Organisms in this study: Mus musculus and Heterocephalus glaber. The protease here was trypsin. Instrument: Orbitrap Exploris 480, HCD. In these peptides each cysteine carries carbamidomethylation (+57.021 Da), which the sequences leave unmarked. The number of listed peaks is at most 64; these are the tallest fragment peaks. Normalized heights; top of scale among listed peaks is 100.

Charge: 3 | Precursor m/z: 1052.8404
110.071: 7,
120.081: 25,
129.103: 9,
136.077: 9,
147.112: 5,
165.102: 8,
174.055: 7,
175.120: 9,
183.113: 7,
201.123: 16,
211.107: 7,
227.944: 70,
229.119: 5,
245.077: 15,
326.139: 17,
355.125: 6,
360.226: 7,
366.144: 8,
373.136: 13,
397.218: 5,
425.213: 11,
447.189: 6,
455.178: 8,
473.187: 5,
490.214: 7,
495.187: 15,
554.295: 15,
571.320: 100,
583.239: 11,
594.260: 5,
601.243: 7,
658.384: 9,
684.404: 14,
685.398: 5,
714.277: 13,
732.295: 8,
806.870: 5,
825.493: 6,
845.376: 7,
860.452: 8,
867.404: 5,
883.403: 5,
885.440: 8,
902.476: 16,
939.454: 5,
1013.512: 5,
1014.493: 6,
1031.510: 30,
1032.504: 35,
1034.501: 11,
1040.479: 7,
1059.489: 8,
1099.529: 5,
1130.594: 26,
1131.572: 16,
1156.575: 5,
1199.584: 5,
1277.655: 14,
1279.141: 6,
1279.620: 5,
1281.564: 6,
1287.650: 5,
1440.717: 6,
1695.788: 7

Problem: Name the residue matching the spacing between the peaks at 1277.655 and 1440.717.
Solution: For a gap of 163.062, the match is tyrosine (Y), with residue mass 163.063.

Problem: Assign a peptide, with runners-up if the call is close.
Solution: {"EVDEQMLNVQNKNSSYFVEW[+31.9898]IPNNVK": "strong"}

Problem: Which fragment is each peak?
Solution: 571.32 -> y5, 1032.50 -> y8 iso1, 1031.51 -> y8, 1130.59 -> y9, 120.08 -> imm(F), 326.14 -> b3-18, 201.12 -> a2, 902.48 -> y7, 554.30 -> y5-17, 245.08 -> int(DE), 684.40 -> y6, 1277.66 -> y10, 373.14 -> int(DEQ), 714.28 -> b6-18, 425.21 -> int(PNNV), 583.24 -> b5-18, 129.10 -> y1-18, 136.08 -> imm(Y), 885.44 -> y7-17, 732.30 -> b6, 455.18 -> b4-18, 211.11 -> b2-18, 601.24 -> b5, 1040.48 -> b9-18, 360.23 -> y3, 845.38 -> b7, 447.19 -> int(VEW[+31.9898]), 1014.49 -> y8-17, 355.13 -> int(DEQ-18), 1440.72 -> y11, 1099.53 -> y18^2+, 473.19 -> b4, 229.12 -> b2, 1156.58 -> y19^2+, 594.26 -> int(FVEW[+31.9898]), 806.87 -> b14-17^2+, 147.11 -> y1, 1013.51 -> y8-18

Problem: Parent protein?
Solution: Tubulin beta-4B chain (Tubb4b, P68372, Mus musculus), residues 325 to 350 (shared; other genes: 5).

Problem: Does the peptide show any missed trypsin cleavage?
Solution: The sequence shows 1: after K12.